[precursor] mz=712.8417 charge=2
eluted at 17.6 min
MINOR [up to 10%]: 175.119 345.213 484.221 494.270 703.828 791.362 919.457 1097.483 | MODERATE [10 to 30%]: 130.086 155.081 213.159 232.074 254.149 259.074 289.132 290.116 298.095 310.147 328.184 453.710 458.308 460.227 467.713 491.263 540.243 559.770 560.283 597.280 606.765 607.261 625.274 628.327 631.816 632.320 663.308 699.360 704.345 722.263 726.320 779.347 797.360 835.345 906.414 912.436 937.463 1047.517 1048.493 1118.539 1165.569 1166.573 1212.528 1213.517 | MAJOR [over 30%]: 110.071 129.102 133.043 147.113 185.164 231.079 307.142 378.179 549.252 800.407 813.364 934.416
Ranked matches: {"VLDC(cam)HTAHIAC(cam)K": "70%", "VIDC(cam)HTAHIAC(cam)K": "25%"}
Ions assigned, taking the likeliest candidate:
  110.071 H immonium
  129.102 y1-H2O
  130.086 y1-NH3
  133.043 C(cam) immonium
  147.113 y1
  185.164 a2
  213.159 b2
  232.074 int(AC(cam))
  289.132 y2-H2O
  290.116 y2-NH3
  298.095 int(C(cam)H)
  307.142 y2
  328.184 b3
  378.179 y3
  460.227 y8-H2O 2+
  467.713 b8 2+
  491.263 y4
  540.243 y9-H2O 2+
  549.252 y9 2+
  559.770 b10 2+
  597.280 a5
  606.765 y10 2+
  607.261 b5-H2O
  625.274 b5
  628.327 y5
  663.308 y11 2+
  699.360 y6
  703.828 precursor-H2O 2+
  726.320 b6
  779.347 b7-H2O
  797.360 b7
  800.407 y7
  919.457 y8-H2O
  934.416 b8
  937.463 y8
  1097.483 y9
  1118.539 b10
  1212.528 y10

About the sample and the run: This one is from Homo sapiens. Conditions of this sample: run type: fraction series; strain: MHCC97H; material: cells; health: hepatocellular carcinoma; method: Q Exactive, data-dependent LC-MS/MS. The method of fragmentation was HCD.